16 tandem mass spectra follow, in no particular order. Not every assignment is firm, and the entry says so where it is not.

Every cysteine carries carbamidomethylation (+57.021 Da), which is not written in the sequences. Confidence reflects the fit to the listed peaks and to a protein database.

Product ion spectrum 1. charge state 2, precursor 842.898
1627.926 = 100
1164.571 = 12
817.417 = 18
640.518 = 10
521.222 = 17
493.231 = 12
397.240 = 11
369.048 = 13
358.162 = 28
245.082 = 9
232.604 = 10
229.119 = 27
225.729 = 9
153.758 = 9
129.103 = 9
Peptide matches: {"LDEYVTM(ox)HEAFSVK": "good, 90%"}
Marked peaks:
m/z 129.10: y1-H2O+
m/z 229.12: b2+
m/z 358.16: b3+
m/z 493.23: a4+
m/z 521.22: b4+
m/z 817.42: y7+
m/z 1164.57: y10+

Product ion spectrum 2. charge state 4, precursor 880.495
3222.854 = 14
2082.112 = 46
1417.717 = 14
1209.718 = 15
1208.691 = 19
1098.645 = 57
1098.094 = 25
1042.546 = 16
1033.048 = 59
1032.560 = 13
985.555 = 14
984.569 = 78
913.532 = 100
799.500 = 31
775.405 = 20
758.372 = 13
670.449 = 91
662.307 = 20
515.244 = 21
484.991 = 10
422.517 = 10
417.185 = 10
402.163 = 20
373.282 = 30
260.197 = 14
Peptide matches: {"ASNEIFIGKKPLM(ox)TYVTATLVQLANEPTVIIK": "good, 90%"}
Marked peaks:
m/z 260.20: y2+
m/z 373.28: y3+
m/z 402.16: b4+
m/z 515.24: b5+
m/z 662.31: b6+
m/z 670.45: y6+
m/z 758.37: b7-NH3+
m/z 775.41: b7+
m/z 799.50: y7+
m/z 913.53: y8+
m/z 984.57: y9+
m/z 1032.56: b19-H2O++
m/z 1033.05: b19-NH3++
m/z 1098.09: b20++
m/z 1208.69: y11-NH3+
m/z 2082.11: b19+

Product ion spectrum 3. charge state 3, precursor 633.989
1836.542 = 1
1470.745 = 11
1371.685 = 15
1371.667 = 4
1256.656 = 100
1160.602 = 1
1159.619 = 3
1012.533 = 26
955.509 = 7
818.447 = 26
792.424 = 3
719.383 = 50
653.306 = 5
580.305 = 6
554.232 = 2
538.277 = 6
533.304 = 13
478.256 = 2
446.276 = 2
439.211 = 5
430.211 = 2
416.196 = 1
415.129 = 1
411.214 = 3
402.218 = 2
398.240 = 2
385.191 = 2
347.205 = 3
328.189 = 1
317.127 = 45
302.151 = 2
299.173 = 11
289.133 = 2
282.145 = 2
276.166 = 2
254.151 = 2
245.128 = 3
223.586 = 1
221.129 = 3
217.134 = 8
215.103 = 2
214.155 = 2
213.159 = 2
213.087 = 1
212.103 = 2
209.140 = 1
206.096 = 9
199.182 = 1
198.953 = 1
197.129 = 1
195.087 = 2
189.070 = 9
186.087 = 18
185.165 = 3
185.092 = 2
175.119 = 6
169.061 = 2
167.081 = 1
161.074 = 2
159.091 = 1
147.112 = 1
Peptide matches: {"MGQLVDPFGHVWSVATR": "firm, 99%"}
Marked peaks:
m/z 159.09: imm(W)
m/z 161.07: a2+
m/z 175.12: y1+
m/z 185.09: internal DP-CO
m/z 185.17: internal LV-CO
m/z 186.09: internal GQ
m/z 189.07: b2+
m/z 195.09: internal GH
m/z 213.09: internal DP
m/z 213.16: internal LV
m/z 215.10: internal VD
m/z 217.13: internal PF-CO
m/z 245.13: internal PF
m/z 276.17: y2+
m/z 289.13: a3+
m/z 299.17: internal GQL
m/z 302.15: internal PFG
m/z 317.13: b3+
m/z 328.19: internal LVD
m/z 347.21: y3+
m/z 398.24: internal GQLV
m/z 402.22: a4+
m/z 430.21: b4+
m/z 439.21: internal PFGH
m/z 446.28: y4+
m/z 478.26: y8++
m/z 533.30: y5+
m/z 538.28: internal PFGHV
m/z 580.31: y10++
m/z 719.38: y6+
m/z 792.42: y14++
m/z 818.45: y7+
m/z 955.51: y8+
m/z 1012.53: y9+
m/z 1159.62: y10+
m/z 1256.66: y11+
m/z 1371.69: y12+
m/z 1470.75: y13+

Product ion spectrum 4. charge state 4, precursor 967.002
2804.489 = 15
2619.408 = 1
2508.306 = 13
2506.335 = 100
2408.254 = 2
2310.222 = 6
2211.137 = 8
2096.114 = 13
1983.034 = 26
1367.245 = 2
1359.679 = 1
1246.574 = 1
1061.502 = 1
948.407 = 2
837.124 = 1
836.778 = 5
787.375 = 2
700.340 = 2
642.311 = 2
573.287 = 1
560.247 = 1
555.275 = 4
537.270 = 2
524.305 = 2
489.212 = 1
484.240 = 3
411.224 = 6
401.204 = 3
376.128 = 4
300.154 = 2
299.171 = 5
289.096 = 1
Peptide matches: {"ADITTASGCAIANIPVVDLPEEMAKEPLSSLVRPGSR": "good, 90%"}
Marked peaks:
m/z 289.10: internal GCA
m/z 299.17: internal IAN
m/z 300.15: b3+
m/z 376.13: internal ASGC
m/z 401.20: b4+
m/z 411.22: internal PVVD
m/z 484.24: b5-H2O+
m/z 524.31: internal PVVDL
m/z 555.28: b6-H2O+
m/z 573.29: b6+
m/z 642.31: b7-H2O+
m/z 948.41: b10+
m/z 1061.50: b11+
m/z 1246.57: b13+
m/z 1359.68: b14+
m/z 1367.25: y25++
m/z 1983.03: y18+
m/z 2096.11: y19+
m/z 2211.14: y20+
m/z 2310.22: y21+
m/z 2506.34: y23+
m/z 2619.41: y24+
m/z 2804.49: y26+

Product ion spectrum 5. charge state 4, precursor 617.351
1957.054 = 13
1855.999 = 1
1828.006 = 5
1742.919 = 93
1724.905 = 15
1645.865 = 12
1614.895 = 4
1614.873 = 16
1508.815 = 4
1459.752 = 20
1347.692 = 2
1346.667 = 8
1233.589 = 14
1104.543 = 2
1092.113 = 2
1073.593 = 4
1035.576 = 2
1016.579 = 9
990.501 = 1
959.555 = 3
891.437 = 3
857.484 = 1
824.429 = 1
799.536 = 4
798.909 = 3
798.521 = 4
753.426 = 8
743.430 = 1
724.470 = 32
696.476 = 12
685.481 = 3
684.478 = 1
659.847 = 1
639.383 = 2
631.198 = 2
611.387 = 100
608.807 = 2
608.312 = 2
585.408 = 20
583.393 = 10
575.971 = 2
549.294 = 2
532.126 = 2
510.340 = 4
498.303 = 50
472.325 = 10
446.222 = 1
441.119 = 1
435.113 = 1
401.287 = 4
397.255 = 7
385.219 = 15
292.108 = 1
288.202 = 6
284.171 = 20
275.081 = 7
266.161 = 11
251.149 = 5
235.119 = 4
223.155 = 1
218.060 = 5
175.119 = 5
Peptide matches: {"RLDLIIPHERLEEVNEILHK": "firm, 99%"}
Marked peaks:
m/z 223.16: internal LH-CO
m/z 235.12: internal PH
m/z 251.15: internal LH
m/z 266.16: y2-H2O+
m/z 284.17: y2+
m/z 385.22: b3+
m/z 397.26: y3+
m/z 498.30: b4+
m/z 510.34: y4+
m/z 549.29: y13+++
m/z 583.39: a5+
m/z 611.39: b5+
m/z 639.38: y5+
m/z 696.48: a6+
m/z 724.47: b6+
m/z 743.43: b12++
m/z 753.43: y6+
m/z 857.48: b14++
m/z 1035.58: b17++
m/z 1092.11: b18++
m/z 1508.82: y12+
m/z 1614.90: b13+
m/z 1645.87: y13+
m/z 1724.91: y14-H2O+
m/z 1742.92: y14+
m/z 1828.01: b15+
m/z 1856.00: y15+
m/z 1957.05: b16+

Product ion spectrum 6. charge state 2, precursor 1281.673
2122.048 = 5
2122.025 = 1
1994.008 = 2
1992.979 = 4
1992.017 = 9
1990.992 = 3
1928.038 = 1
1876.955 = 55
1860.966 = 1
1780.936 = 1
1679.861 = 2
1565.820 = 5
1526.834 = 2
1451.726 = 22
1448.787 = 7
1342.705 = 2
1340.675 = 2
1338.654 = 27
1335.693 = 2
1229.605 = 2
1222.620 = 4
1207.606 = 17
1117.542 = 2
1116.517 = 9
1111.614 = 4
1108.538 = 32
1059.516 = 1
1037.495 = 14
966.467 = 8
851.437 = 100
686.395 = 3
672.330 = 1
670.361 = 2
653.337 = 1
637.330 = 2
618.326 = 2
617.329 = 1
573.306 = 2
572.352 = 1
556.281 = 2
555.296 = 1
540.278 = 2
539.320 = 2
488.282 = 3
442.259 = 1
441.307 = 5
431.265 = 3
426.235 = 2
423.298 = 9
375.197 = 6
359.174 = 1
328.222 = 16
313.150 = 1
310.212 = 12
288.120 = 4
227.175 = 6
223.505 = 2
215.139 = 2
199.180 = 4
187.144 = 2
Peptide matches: {"LITIMNPTNLIMVAADPHEIAER": "firm, 99%"}
Marked peaks:
m/z 187.14: internal IT-CO
m/z 199.18: a2+
m/z 215.14: internal IT
m/z 227.18: b2+
m/z 310.21: b3-H2O+
m/z 313.15: internal NPT
m/z 328.22: b3+
m/z 359.17: internal IMN
m/z 375.20: y3+
m/z 423.30: b4-H2O+
m/z 426.24: internal PTNL
m/z 441.31: b4+
m/z 488.28: y4+
m/z 539.32: internal PTNLI
m/z 572.35: b5+
m/z 617.33: y5+
m/z 670.36: internal PTNLIM
m/z 686.40: b6+
m/z 851.44: y7+
m/z 966.47: y8+
m/z 1037.50: y9+
m/z 1108.54: y10+
m/z 1111.61: b10+
m/z 1207.61: y11+
m/z 1338.65: y12+
m/z 1451.73: y13+
m/z 1876.96: y17+
m/z 1928.04: b18-H2O+
m/z 1990.99: y18+
m/z 2122.05: y19+

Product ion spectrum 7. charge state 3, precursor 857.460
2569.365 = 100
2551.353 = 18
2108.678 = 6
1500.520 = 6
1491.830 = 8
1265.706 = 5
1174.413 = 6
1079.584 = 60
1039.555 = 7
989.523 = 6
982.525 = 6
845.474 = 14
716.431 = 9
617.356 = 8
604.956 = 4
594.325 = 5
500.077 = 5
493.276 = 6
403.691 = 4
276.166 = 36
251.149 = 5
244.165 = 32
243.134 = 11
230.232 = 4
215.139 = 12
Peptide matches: {"EILHTAGRVEVGQTPHEVLVETR": "good, 90%"}
Marked peaks:
m/z 215.14: a2+
m/z 243.13: b2+
m/z 251.15: internal LH
m/z 276.17: y2+
m/z 493.28: b4+
m/z 594.33: b5+
m/z 617.36: y5+
m/z 716.43: y6+
m/z 845.47: y7+
m/z 982.53: y8+
m/z 1039.56: y19++
m/z 1079.58: y9+

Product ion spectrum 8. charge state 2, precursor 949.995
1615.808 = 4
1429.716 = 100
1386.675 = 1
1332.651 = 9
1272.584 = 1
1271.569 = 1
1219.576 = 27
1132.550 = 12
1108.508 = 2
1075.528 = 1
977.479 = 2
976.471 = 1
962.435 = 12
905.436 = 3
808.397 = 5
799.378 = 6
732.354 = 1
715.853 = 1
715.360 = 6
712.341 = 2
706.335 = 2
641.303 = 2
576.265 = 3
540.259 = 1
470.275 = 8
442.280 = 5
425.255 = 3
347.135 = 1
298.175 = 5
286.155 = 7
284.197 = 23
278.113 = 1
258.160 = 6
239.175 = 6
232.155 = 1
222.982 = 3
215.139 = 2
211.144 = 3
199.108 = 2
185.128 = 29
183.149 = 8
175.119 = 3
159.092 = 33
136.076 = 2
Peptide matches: {"IAVWPLSGLYSATYAMR": "firm, 99%"}
Marked peaks:
m/z 136.08: imm(Y)
m/z 159.09: imm(W)
m/z 175.12: y1+
m/z 183.15: internal PL-CO
m/z 185.13: b2+
m/z 211.14: internal PL
m/z 258.16: internal VW-CO
m/z 284.20: b3+
m/z 286.16: internal VW
m/z 298.18: internal PLS
m/z 442.28: a4+
m/z 470.28: b4+
m/z 540.26: y4+
m/z 641.30: y5+
m/z 712.34: y6+
m/z 715.36: y13++
m/z 799.38: y7+
m/z 808.40: y14++
m/z 962.44: y8+
m/z 1075.53: y9+
m/z 1132.55: y10+
m/z 1219.58: y11+
m/z 1332.65: y12+
m/z 1429.72: y13+
m/z 1615.81: y14+

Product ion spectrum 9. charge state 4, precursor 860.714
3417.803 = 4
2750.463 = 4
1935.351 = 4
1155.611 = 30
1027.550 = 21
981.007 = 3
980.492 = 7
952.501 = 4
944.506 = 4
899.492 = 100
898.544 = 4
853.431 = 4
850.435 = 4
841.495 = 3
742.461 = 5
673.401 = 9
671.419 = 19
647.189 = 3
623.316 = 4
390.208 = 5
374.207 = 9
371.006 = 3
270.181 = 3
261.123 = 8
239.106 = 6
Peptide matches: {"SVHDAIMVVKDVLEYPYILVGAGAPEGLLSQR": "good, 90%"}
Marked peaks:
m/z 261.12: internal YP
m/z 270.18: internal LVG
m/z 374.21: internal PYI
m/z 390.21: y3+
m/z 623.32: b6+
m/z 673.40: y6+
m/z 850.44: b15++
m/z 853.43: b8+
m/z 899.49: y8+
m/z 952.50: b9+
m/z 980.49: b17++
m/z 1027.55: y10+
m/z 1155.61: y12+
m/z 2750.46: b26-NH3+

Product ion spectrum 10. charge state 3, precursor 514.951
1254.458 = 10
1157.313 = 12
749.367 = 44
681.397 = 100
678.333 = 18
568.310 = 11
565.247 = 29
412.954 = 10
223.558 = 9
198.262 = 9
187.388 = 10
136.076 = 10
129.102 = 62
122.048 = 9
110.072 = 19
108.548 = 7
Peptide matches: {"GGVKPEIIAIDSESK": "good, 90%"}
Marked peaks:
m/z 129.10: y1-H2O+
m/z 565.25: y5+
m/z 568.31: b6+
m/z 678.33: y6+
m/z 681.40: b7+
m/z 749.37: y7+

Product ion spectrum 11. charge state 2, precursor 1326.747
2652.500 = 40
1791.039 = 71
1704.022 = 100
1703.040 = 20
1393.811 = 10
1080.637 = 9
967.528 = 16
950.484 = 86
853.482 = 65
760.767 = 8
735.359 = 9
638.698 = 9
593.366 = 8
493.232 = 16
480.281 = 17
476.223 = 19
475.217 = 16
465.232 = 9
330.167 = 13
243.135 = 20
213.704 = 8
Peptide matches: {"LESYIEKSPVLVTLLNPYIGYLK": "good, 90%"}
Marked peaks:
m/z 243.14: b2+
m/z 330.17: b3+
m/z 465.23: a4+
m/z 475.22: b4-H2O+
m/z 480.28: y4+
m/z 493.23: b4+
m/z 593.37: y5+
m/z 735.36: b6+
m/z 853.48: y7+
m/z 950.48: b8+
m/z 967.53: y8+
m/z 1080.64: y19++
m/z 1393.81: y12+
m/z 2652.50: precursor+

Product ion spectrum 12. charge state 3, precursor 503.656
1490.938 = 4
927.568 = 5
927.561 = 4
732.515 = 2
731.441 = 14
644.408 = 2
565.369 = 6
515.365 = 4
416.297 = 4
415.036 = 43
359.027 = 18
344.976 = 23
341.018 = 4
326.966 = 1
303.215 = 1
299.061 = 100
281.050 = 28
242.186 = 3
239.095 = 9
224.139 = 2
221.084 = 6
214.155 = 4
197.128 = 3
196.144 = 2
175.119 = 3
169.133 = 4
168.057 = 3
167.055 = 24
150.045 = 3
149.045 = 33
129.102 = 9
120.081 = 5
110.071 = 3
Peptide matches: {"QLLKVPVSEVIKR": "good, 90%"}
Marked peaks:
m/z 175.12: y1+
m/z 214.16: a2+
m/z 224.14: b2-H2O+
m/z 303.22: y2+
m/z 416.30: y3+
m/z 515.37: y4+
m/z 565.37: b5-NH3+
m/z 644.41: y5+
m/z 731.44: y6+
m/z 927.56: y8+

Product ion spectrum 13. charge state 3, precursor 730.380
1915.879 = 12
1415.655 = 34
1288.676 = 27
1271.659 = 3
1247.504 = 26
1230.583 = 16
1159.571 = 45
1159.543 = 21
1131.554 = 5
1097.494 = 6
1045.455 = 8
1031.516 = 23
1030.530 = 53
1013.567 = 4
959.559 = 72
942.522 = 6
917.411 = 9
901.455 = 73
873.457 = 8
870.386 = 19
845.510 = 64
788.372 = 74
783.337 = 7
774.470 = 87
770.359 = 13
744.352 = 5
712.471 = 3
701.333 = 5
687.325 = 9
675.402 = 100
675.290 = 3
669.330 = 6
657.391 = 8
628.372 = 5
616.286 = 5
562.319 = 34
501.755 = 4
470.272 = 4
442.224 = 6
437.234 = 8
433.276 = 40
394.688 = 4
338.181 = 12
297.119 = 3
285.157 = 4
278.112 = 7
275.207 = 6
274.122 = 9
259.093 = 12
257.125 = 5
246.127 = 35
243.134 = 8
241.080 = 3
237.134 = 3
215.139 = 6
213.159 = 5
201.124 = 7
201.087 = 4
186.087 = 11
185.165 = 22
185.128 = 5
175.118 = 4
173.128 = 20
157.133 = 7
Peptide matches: {"LAERGCTLEEANAVLEGTKK": "firm, 99%"}
Marked peaks:
m/z 157.13: a2+
m/z 185.13: b2+
m/z 185.17: internal VL-CO
m/z 186.09: internal AN
m/z 201.09: internal AE
m/z 213.16: internal VL
m/z 215.14: internal TL
m/z 241.08: internal EE-H2O
m/z 243.13: internal LE
m/z 257.13: internal ANA
m/z 259.09: internal EE
m/z 275.21: y2+
m/z 285.16: internal NAV
m/z 394.69: b7++
m/z 433.28: y4+
m/z 442.22: b8-H2O++
m/z 470.27: b4+
m/z 562.32: y5+
m/z 657.39: y6-H2O+
m/z 675.40: y6+
m/z 687.33: b6+
m/z 770.36: b7-H2O+
m/z 774.47: y7+
m/z 788.37: b7+
m/z 845.51: y8+
m/z 873.46: a8+
m/z 901.46: b8+
m/z 942.52: y9-NH3+
m/z 959.56: y9+
m/z 1013.57: y10-NH3+
m/z 1159.54: b10+
m/z 1230.58: b11+
m/z 1271.66: y12-NH3+
m/z 1288.68: y12+
m/z 1415.66: b13+

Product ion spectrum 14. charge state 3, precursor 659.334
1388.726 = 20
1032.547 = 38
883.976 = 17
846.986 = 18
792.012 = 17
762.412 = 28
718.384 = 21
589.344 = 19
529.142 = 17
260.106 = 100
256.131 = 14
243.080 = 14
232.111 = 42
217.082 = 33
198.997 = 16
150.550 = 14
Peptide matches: {"VCSELGANLNTVENTARK": "tentative, 60%"}
Marked peaks:
m/z 217.08: internal SE
m/z 232.11: a2+
m/z 260.11: b2+
m/z 589.34: y5+
m/z 718.38: y6+
m/z 1032.55: y9+

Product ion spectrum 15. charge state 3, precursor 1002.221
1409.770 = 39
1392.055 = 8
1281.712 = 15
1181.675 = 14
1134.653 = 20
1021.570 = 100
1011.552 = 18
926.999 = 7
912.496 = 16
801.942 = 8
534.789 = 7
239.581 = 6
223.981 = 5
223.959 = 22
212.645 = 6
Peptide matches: {"LVDRGTAQAVGIVTDVGAFLPIVADHLEK": "good, 90%"}
Marked peaks:
m/z 534.79: b11++
m/z 912.50: b9+
m/z 927.00: b19-H2O++
m/z 1011.55: b10+
m/z 1021.57: y9+
m/z 1134.65: y10+
m/z 1181.68: b12+
m/z 1281.71: y11+
m/z 1409.77: y13+

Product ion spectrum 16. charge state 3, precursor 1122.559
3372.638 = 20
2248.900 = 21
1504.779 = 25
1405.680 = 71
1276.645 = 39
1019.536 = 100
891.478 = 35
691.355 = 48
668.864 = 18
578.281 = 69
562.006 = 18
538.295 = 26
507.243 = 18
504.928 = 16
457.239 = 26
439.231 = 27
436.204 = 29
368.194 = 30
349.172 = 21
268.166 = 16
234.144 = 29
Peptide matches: {"NATVAVQGFGNAGQFASQLVEEQGATVIAASDSK": "good, 90%"}
Marked peaks:
m/z 234.14: y2+
m/z 349.17: y3+
m/z 368.19: b4-H2O+
m/z 436.20: y4+
m/z 439.23: b5-H2O+
m/z 457.24: b5+
m/z 507.24: y5+
m/z 538.30: b6-H2O+
m/z 578.28: y6+
m/z 691.36: y7+
m/z 891.48: y9+
m/z 1019.54: y11+
m/z 1276.65: y13+
m/z 1405.68: y14+

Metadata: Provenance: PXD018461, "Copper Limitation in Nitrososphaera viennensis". The sample was sourced from Nitrososphaera viennensis EN76. Proteins were subjected to digestion with trypsin. Data were collected on Q Exactive Plus. Fragments with a clear isotope pattern were recalculated as singly charged ions.